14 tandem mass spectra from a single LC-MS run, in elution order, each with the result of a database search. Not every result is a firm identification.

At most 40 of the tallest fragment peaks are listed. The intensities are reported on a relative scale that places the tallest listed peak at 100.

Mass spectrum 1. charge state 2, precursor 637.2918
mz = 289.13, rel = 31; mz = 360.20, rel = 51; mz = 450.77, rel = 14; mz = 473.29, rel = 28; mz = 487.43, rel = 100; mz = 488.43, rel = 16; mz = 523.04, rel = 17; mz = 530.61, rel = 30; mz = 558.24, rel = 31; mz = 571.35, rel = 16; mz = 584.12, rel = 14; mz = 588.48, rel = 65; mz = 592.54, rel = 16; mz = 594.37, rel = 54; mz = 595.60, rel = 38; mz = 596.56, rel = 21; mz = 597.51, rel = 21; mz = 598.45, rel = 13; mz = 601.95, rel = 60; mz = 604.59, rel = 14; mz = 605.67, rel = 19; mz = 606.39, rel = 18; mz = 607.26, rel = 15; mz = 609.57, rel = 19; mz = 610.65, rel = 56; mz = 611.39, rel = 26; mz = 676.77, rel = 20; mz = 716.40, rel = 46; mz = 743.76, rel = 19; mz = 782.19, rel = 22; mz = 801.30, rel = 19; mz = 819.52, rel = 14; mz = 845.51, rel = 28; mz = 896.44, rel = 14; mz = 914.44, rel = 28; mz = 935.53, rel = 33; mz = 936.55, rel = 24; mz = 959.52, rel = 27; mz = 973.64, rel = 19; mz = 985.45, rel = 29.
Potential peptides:
1. [Formyl]-NATNEQDLANR (0.85)
2. none of these (0.15)
Elemental formula: C49H80N18O22
Theoretical neutral mass: 1272.5695 Da
Share of listed intensity explained: 36%
Explained peaks: y2+ 289.13 | y3+ 360.20 | y4+ 473.29 | y5+ 588.48 | y6+ 716.40 | y7+ 845.51 | y8+ 959.52 | b5+ 558.24 | b7+ 801.30 | b8+ 914.44 | b9+ 985.45 | y5-NH3+ 571.35 | b8-H2O+ 896.44

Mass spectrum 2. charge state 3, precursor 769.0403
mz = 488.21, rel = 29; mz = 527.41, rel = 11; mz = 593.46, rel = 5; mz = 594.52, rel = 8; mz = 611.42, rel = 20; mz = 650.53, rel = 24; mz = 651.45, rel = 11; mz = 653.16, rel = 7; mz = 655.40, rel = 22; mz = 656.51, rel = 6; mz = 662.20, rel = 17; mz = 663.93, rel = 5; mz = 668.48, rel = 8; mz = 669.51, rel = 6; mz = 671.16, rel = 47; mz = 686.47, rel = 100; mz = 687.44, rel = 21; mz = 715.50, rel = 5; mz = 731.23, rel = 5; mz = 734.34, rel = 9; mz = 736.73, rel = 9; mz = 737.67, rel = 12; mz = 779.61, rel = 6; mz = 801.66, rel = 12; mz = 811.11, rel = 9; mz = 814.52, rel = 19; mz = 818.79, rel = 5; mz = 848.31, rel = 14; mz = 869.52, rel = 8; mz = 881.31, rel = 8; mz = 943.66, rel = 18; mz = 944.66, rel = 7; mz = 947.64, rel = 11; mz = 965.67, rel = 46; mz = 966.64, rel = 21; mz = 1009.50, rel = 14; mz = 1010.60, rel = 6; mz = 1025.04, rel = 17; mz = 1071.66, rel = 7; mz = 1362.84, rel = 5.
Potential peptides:
1. [Formyl]-TKPQQPAGEPATQEQPTPESR (0.30)
2. none of these (0.70)
Explained peaks: y4+ 488.21 | y6+ 686.47 | y7+ 814.52 | y8+ 943.66 | y9+ 1071.66 | y12++ 671.16 | y16++ 848.31 | b5+ 611.42 | b7+ 779.61 | b9+ 965.67 | b13+ 1362.84 | y6-H2O+ 668.48 | b5-H2O+ 593.46 | b5-NH3+ 594.52 | b9-H2O+ 947.64 | b14-H2O++ 737.67 | b15-H2O++ 801.66 | y6+ isotope 687.44 | y8+ isotope 944.66 | b9+ isotope 966.64

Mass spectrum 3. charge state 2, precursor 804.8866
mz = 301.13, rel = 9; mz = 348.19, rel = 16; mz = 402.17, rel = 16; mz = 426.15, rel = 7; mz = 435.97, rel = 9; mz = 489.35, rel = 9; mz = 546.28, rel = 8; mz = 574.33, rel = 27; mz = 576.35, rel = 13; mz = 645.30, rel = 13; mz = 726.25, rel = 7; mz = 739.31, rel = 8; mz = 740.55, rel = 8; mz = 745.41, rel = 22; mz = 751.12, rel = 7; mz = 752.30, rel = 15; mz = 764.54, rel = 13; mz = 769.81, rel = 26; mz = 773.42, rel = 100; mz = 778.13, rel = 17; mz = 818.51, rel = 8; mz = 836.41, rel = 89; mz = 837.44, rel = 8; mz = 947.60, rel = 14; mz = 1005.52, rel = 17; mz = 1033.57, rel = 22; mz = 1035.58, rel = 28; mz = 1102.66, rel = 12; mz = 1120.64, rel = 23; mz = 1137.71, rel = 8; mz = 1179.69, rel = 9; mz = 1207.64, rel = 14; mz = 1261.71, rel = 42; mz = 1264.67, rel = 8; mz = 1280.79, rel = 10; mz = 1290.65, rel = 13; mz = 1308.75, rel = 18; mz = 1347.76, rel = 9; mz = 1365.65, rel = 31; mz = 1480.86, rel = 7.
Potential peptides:
1. [Formyl]-YRPEAQPYSSTGPK (0.90)
Elemental formula: C71H105N19O24
Theoretical neutral mass: 1607.7580 Da
Share of listed intensity explained: 78%
Explained peaks: y3+ 301.13 | y4+ 402.17 | y5+ 489.35 | y6+ 576.35 | y7+ 739.31 | y8+ 836.41 | y10+ 1035.58 | y12+ 1261.71 | b2+ 348.19 | b4+ 574.33 | b5+ 645.30 | b6+ 773.42 | b7++ 435.97 | b8+ 1033.57 | b9+ 1120.64 | b10+ 1207.64 | b11+ 1308.75 | b12+ 1365.65 | y8-H2O+ 818.51 | y9-NH3+ 947.60 | b11-H2O+ 1290.65 | a4+ 546.28 | a6+ 745.41 | a8+ 1005.52 | y8+ isotope 837.44

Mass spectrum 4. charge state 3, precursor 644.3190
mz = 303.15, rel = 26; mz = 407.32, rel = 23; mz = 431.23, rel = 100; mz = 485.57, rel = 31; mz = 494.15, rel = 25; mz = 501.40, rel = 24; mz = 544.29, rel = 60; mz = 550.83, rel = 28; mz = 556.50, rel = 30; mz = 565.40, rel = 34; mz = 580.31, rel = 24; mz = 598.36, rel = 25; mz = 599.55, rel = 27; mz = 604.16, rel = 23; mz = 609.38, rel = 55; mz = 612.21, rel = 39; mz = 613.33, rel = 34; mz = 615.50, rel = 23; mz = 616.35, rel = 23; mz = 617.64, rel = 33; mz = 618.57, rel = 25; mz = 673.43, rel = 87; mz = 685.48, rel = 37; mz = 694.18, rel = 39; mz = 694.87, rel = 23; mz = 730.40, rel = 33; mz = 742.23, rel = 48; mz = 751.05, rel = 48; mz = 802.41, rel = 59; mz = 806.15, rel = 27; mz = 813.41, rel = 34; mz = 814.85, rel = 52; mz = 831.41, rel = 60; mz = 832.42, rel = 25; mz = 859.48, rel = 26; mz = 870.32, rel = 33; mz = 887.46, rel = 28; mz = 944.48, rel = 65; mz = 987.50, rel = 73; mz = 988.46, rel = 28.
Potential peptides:
1. KLSDD[Carbamidomethyl]NTIGQEEIQQR (0.25)
2. K[Carbamidomethyl]LSDDNTIGQEEIQQR (0.20)
3. [Carbamidomethyl]-KLSDDNTIGQEEIQQR (0.15)
4. KLSD[Carbamidomethyl]DNTIGQEEIQQR (0.10)
5. none of these (0.30)
Explained peaks for the first candidate: y2+ 303.15 | y3+ 431.23 | y4+ 544.29 | y5+ 673.43 | y6+ 802.41 | y8+ 987.50 | y8++ 494.15 | y9++ 550.83 | b6+ 730.40 | b7+ 831.41 | b8+ 944.48 | b9++ 501.40 | b10++ 565.40 | b12++ 694.18 | b13++ 751.05 | b14++ 814.85 | b5-H2O+ 598.36 | b7-H2O+ 813.41 | b14-H2O++ 806.15 | b7+ isotope 832.42 | y8+ isotope 988.46

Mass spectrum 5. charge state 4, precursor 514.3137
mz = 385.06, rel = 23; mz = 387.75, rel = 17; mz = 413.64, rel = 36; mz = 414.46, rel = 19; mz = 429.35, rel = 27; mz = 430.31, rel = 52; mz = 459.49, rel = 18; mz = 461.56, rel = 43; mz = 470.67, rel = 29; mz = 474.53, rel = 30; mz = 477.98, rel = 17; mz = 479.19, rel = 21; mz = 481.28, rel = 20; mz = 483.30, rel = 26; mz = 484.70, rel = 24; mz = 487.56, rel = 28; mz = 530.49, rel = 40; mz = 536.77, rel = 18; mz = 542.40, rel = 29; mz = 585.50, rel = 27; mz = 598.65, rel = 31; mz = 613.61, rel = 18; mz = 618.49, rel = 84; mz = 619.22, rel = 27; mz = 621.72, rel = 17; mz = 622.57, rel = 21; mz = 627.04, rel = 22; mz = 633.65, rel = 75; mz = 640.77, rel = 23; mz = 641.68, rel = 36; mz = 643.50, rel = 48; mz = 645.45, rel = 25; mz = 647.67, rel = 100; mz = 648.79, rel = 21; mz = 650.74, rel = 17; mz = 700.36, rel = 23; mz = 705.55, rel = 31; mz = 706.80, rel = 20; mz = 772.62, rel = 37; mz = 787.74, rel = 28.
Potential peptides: no confident match

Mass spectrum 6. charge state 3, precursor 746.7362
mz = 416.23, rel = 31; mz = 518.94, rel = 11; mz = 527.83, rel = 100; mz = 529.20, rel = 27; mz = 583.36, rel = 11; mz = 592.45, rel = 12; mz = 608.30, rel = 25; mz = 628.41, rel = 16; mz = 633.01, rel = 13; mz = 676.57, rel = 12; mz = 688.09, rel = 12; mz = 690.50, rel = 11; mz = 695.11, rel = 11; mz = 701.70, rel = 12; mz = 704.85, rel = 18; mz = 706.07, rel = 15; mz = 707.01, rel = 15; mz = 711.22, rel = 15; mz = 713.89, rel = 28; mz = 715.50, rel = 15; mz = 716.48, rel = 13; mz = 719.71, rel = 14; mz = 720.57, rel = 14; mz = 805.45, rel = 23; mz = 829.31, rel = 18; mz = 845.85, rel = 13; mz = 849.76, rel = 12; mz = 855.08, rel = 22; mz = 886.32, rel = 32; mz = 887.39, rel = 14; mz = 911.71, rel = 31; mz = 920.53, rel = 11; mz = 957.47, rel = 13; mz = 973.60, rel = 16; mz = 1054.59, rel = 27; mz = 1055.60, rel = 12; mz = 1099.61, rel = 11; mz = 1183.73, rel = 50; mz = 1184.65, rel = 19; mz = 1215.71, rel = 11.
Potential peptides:
1. LRLEASTSDPLPAGGGSVLPGSR as its M+1 isotope (0.99)
Elemental formula: C95H161N29O33
Theoretical neutral mass: 2236.1812 Da
Share of listed intensity explained: 68%
Explained peaks: y4+ 416.23 | y5+ 529.20 | y6+ 628.41 | y7+ 715.50 | y9+ 829.31 | y10+ 886.32 | y11+ 957.47 | y12+ 1054.59 | y12++ 527.83 | y14++ 633.01 | y15++ 690.50 | b5+ 583.36 | b9+ 973.60 | b11+ 1183.73 | b11++ 592.45 | b13++ 676.57 | b14++ 704.85 | b17++ 805.45 | b19++ 911.71 | y12-H2O++ 518.94 | y10+ isotope 887.39 | y12+ isotope 1055.60 | b11+ isotope 1184.65

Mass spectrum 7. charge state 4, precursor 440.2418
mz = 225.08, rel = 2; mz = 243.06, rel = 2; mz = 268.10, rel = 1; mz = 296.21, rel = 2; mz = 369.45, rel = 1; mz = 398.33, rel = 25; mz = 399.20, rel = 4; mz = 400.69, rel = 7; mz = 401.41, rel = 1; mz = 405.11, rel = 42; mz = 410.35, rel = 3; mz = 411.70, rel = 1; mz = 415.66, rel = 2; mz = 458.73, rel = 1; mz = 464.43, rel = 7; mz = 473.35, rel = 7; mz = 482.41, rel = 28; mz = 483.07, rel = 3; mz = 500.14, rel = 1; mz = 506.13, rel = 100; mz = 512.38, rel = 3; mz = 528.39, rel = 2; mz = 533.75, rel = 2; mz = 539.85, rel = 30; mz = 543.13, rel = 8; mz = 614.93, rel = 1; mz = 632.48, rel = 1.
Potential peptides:
1. [Formyl]-ITAAEALKHPWISHR (0.80)
2. none of these (0.20)
Explained peaks: y4+ 512.38 | y6++ 398.33 | y13+++ 506.13 | y14+++ 539.85 | b2+ 243.06 | b3-H2O+ 296.21 | b9-H2O++ 473.35 | b8-H2O++ or b8-NH3++ 405.11 | b9++ or y12+++ 482.41

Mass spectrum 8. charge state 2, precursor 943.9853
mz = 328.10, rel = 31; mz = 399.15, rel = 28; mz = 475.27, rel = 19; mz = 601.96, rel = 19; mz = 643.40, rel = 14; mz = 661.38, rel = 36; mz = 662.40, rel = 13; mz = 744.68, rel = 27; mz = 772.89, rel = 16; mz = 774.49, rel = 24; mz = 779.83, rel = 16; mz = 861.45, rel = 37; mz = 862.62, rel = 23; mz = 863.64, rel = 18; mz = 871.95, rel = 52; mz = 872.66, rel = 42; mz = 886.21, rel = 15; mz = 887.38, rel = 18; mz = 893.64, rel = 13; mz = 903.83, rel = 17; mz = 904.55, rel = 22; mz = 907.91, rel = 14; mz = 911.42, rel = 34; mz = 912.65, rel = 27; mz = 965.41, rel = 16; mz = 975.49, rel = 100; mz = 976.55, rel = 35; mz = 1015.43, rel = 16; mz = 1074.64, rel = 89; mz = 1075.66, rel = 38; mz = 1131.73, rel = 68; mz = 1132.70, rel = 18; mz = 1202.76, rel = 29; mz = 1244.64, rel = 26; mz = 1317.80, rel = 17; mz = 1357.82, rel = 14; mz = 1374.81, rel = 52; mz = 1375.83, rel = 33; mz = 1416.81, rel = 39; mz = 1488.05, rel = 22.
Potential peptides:
1. [Formyl]-GGSLKGDIGGLTSALDNQR (0.35)
2. none of these (0.65)
Explained peaks: y8+ 904.55 | y10+ 1074.64 | y11+ 1131.73 | y12+ 1244.64 | y14+ 1416.81 | y15++ 772.89 | b7+ 643.40 | y10+ isotope 1075.66 | y11+ isotope 1132.70

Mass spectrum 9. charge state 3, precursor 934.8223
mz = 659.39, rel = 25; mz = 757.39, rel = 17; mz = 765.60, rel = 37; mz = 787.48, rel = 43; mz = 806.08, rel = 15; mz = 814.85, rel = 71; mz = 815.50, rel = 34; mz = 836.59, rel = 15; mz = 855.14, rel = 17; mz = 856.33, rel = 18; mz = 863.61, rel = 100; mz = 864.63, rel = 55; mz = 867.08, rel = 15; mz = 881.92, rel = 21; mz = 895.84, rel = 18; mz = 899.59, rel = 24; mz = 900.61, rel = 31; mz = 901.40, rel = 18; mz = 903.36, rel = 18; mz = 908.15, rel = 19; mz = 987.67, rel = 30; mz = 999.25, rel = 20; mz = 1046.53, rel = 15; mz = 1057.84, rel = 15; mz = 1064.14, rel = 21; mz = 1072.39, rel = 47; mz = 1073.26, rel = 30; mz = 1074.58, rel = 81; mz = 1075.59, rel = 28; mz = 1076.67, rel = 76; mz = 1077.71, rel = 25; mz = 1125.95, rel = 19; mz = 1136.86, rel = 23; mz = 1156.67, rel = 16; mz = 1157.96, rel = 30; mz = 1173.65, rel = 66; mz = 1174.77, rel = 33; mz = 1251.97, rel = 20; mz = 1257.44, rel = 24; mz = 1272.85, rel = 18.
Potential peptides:
1. GLESTGIYRVPGNNAVVSSLQEQLNR as its M+1 isotope (0.95)
Elemental formula: C119H197N37O41
Theoretical neutral mass: 2800.4468 Da
Share of listed intensity explained: 67%
Explained peaks: y5+ 659.39 | y6+ 787.48 | y7+ 900.61 | y8+ 987.67 | y9+ 1074.58 | y11+ 1272.85 | y16++ 863.61 | y21++ 1157.96 | y23++ 1251.97 | b10+ 1076.67 | b15++ 765.60 | b18++ 908.15 | b22++ 1136.86 | b24++ 1257.44 | b20-H2O++ 999.25 | y15++ or b16++ 814.85 | b21++ or y19++ 1072.39 | b11-NH3+ or y10-NH3+ 1156.67 | y10+ or b11+ 1173.65 | y9+ isotope 1075.59 | b10+ isotope 1077.71

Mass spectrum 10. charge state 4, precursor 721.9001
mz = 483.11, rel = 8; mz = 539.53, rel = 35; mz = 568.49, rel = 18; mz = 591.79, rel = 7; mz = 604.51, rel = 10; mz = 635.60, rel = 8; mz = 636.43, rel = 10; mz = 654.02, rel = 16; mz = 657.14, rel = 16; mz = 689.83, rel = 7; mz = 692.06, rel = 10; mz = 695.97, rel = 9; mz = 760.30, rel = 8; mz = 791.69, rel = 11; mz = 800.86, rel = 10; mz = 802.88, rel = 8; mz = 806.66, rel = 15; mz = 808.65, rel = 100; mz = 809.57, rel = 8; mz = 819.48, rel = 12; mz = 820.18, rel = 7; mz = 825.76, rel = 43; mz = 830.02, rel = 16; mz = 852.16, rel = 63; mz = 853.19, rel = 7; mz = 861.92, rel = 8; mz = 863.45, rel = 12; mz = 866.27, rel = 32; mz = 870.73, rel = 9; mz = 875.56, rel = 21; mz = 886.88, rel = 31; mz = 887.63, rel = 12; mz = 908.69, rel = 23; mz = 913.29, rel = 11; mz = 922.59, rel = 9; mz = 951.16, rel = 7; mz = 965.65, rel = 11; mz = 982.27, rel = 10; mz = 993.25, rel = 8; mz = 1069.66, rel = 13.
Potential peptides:
1. IIALGPTGAQFLSPVIVEIPH[Carbamidomethyl]FASHGR (0.35)
2. IIALGPTGAQFLSPVIVEIPHFASH[Carbamidomethyl]GR (0.35)
3. none of these (0.30)
Explained peaks for the first candidate: y8+ 965.65 | y8++ 483.11 | y10++ 604.51 | y11++ 654.02 | y13++ 760.30 | y14++ 808.65 | y14+++ 539.53 | y15++ 852.16 | y15+++ 568.49 | y16++ 908.69 | y17++ 982.27 | y22+++ 806.66 | y23+++ 825.76 | y24+++ 863.45 | y25+++ 886.88 | b10+ 922.59 | b11+ 1069.66 | b12++ 591.79 | b13++ 635.60

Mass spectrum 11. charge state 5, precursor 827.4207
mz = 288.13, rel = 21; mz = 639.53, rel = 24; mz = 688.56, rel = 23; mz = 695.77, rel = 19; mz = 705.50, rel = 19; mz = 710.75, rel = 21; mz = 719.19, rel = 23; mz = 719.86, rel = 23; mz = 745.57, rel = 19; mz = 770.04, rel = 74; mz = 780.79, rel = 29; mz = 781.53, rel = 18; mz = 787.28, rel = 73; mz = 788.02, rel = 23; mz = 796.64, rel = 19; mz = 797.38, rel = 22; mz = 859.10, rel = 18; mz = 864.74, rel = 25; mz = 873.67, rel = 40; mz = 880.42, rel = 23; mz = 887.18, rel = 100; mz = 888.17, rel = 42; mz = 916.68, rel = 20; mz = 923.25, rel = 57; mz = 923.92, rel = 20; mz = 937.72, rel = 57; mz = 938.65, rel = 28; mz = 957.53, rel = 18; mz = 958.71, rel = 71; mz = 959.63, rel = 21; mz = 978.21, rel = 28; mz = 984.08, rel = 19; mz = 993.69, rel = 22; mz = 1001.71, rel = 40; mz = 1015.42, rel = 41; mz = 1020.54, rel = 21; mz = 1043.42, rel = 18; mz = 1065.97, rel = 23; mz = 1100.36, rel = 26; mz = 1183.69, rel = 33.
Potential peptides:
1. VKVENHYDFQDIASVVALTQTYATAEPFIDAKYDIR as its M+2 isotope (0.40)
2. VKVEN[Deamidated]HYDFQDIASVVALTQTYATAEPFIDAKYDIR as its M+1 isotope (0.40)
3. VKVENHYDFQ[Deamidated]DIASVVALTQTYATAEPFIDAKYDIR as its M+1 isotope (0.10)
Explained peaks for the first candidate: y2+ 288.13 | y7+ 880.42 | y8+ 993.69 | y13++ 770.04 | y15++ 887.18 | y16++ 937.72 | y17++ 1001.71 | b11++ 688.56 | b15++ 873.67 | b16++ 923.25 | b17++ 958.71 | b18++ 1015.42 | b19++ 1065.97 | b21+++ 787.28 | a8+ 957.53

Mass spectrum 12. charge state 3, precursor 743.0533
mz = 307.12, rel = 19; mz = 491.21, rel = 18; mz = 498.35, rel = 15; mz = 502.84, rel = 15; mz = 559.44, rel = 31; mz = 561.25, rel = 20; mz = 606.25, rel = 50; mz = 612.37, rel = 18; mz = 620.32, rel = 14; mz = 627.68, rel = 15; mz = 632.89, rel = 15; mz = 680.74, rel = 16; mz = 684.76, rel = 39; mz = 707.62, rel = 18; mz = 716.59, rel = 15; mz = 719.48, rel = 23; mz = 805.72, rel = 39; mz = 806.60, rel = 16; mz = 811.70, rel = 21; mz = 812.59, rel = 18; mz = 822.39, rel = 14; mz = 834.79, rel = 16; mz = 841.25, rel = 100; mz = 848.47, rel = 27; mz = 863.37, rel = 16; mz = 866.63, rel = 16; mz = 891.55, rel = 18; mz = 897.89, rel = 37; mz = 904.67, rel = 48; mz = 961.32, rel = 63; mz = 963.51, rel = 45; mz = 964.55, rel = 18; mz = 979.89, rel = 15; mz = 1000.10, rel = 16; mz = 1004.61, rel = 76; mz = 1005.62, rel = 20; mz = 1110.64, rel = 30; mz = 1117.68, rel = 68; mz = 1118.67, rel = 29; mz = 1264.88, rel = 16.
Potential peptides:
1. [Formyl]-LGANSGLHIIIFDEIDAIC[Carbamidomethyl]K (0.70)
2. none of these (0.30)
Explained peaks: y2+ 307.12 | y4+ 491.21 | y5+ 606.25 | y6+ 719.48 | y7+ 848.47 | y8+ 963.51 | y9+ 1110.64 | y10++ 612.37 | y17++ 979.89 | b9+ 891.55 | b10+ 1004.61 | b10++ 502.84 | b11+ 1117.68 | b11++ 559.44 | b12+ 1264.88 | b12++ 632.89 | b15++ 811.70 | b17++ 904.67 | b18++ 961.32 | y12-H2O++ 716.59 | y8+ isotope 964.55 | b10+ isotope 1005.62 | b11+ isotope 1118.67

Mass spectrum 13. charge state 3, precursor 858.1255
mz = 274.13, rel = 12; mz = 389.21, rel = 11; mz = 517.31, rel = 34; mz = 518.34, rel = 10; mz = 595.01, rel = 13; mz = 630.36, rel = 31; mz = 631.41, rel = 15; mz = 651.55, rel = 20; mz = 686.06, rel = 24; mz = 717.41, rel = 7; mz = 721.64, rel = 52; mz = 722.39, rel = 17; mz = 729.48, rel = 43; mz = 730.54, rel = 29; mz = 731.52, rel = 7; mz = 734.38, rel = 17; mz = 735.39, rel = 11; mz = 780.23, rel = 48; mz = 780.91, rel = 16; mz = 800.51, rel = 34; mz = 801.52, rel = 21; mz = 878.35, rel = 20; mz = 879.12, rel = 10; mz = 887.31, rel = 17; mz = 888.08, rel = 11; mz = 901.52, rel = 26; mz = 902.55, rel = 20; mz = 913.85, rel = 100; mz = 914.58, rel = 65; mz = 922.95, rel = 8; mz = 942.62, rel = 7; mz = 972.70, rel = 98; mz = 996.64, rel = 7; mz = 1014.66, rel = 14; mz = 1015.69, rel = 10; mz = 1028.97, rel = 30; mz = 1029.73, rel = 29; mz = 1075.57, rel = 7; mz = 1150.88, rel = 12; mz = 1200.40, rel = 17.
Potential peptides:
1. [Formyl]-GGFKNTTPDELLSAVLTAVLQDVR (0.80)
2. none of these (0.20)
Explained peaks: y2+ 274.13 | y3+ 389.21 | y4+ 517.31 | y5+ 630.36 | y6+ 729.48 | y7+ 800.51 | y8+ 901.52 | y9+ 1014.66 | b7+ 734.38 | b10+ 1075.57 | b11++ 595.01 | b12++ 651.55 | b15++ 780.23 | b17++ 887.31 | b18++ 922.95 | b20++ 1028.97 | y9-H2O+ 996.64 | b7-NH3+ 717.41 | b13-H2O++ 686.06 | b14-H2O++ 721.64 | y4+ isotope 518.34 | y5+ isotope 631.41 | b7+ isotope 735.39 | y7+ isotope 801.52 | y9+ isotope 1015.69

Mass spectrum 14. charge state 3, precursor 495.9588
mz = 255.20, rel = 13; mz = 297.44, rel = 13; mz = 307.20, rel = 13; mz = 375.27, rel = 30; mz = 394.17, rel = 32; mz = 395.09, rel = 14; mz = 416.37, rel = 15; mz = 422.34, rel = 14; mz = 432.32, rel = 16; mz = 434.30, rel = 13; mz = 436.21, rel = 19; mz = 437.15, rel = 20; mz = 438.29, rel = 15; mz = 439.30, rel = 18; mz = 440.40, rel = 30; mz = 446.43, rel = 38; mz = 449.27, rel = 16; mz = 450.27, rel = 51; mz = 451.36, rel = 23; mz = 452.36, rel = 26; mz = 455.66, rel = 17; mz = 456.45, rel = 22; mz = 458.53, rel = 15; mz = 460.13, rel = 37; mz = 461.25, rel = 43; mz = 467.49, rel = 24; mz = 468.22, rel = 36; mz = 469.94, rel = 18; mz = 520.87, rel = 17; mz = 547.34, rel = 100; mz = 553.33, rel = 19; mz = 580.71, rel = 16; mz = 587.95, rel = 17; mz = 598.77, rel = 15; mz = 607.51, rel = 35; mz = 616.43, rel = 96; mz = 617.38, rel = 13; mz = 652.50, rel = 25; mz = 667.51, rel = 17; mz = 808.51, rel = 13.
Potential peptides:
1. [Formyl]-LIGQIVSSITASLR (0.80)
2. none of these (0.20)
Explained peaks: y3+ 375.27 | y4+ 446.43 | y5+ 547.34 | y9++ 467.49 | y11++ 587.95 | y12++ 616.43 | b2+ 255.20 | b4+ 440.40 | b5+ 553.33 | b6+ 652.50 | b10++ 520.87 | b4-H2O+ 422.34 | b9-H2O++ 461.25

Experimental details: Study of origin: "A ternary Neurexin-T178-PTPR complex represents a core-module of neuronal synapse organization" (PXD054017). The study's record names Mus musculus and Rattus norvegicus. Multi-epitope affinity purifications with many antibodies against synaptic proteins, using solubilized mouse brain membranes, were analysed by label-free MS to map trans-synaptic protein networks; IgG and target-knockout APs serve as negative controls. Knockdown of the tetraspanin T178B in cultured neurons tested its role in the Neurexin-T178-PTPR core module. Experimental condition: material: brain membrane fraction; treatment: affinity purification with anti-RTN4R; method: Orbitrap Elite, CID top10. Proteins were digested with trypsin. Fragment tolerance: 0.5 m/z.